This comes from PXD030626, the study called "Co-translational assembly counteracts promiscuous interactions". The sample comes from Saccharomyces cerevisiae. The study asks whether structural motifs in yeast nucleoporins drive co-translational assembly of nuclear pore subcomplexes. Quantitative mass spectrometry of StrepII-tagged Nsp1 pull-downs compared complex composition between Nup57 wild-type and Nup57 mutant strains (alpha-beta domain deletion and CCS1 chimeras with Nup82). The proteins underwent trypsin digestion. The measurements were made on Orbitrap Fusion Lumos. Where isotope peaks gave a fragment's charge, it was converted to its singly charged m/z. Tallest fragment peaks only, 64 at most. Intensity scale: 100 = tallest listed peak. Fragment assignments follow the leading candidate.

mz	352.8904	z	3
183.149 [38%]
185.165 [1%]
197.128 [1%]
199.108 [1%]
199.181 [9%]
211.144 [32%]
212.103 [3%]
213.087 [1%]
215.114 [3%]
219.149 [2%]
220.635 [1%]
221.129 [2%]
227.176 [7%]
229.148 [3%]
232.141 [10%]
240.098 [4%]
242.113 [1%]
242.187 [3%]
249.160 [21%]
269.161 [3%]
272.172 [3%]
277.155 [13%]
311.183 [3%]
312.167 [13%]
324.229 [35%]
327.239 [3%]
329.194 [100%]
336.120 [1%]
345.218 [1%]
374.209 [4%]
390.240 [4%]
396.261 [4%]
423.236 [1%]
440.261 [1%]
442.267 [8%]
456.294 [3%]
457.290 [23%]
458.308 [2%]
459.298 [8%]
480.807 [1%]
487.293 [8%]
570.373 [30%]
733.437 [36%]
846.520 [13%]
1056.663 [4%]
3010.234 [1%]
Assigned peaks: 232.141 -> y2; 329.194 -> y3; 457.290 -> y4; 229.148 -> y4^2+; 570.373 -> y5; 733.437 -> y6; 846.520 -> y7; 211.144 -> b2; 324.229 -> b3; 487.293 -> b4; 215.114 -> y2-NH3; 311.183 -> y3-H2O; 312.167 -> y3-NH3; 440.261 -> y4-NH3; 220.635 -> y4-NH3^2+; 183.149 -> a2; 459.298 -> a4; 1056.663 -> prec; 199.181 -> internal-IL-CO; 227.176 -> internal-IL; 242.187 -> internal-LK; 249.160 -> internal-LY-CO; 277.155 -> internal-LY; 390.240 -> internal-ILY; 396.261 -> internal-LKPG
Suggested sequence: PILYLKPGR
Assignment confidence: confident
Lower-ranked matches: none in contention
Molecular formula: C51H85N13O11
Error: +0.2 ppm
Matched intensity: 90%
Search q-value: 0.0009
Protein match: Phosphatidylinositol transfer protein PDR16 (PDR16, P53860)
Protein positions: 156-164
Neutral mass: 1055.649 Da